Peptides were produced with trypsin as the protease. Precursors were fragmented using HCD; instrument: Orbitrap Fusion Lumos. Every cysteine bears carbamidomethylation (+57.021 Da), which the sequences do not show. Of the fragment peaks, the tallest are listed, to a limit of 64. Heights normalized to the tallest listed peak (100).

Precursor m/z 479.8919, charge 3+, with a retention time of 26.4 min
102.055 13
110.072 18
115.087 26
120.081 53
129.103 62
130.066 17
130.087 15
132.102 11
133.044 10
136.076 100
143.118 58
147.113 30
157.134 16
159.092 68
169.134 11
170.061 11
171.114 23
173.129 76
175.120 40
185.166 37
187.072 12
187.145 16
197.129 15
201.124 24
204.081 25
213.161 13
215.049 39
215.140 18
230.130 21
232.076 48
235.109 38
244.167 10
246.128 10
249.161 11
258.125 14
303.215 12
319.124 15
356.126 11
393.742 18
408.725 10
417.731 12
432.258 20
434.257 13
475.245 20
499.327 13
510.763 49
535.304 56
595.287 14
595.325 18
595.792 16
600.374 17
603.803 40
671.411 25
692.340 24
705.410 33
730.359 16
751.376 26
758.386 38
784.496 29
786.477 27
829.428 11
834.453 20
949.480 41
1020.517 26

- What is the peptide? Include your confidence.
  ACWADEGITMKR (confident)

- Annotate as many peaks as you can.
  102.055: immonium E, 133.044: immonium C(cam), 159.092: immonium W, 175.120: y1, 204.081: a2, 232.076: b2, 303.215: y2, 408.725: y7-H2O^2+, 417.731: y7^2+, 434.257: y3, 475.245: y8^2+, 510.763: y9^2+, 535.304: y4, 595.287: y10-NH3^2+, 595.792: y10-NH3^2+ 13C, 603.803: y10^2+, 705.410: y6, 834.453: y7, 949.480: y8, 1020.517: y9

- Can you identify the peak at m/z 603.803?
  The peak at m/z 603.803 comes from y10^2+, that is, the last 10 residues (WADEGITMKR), charge 2+.

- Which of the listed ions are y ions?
  y1, y2, y3, y4, y6, y7, y8, y9 and y10.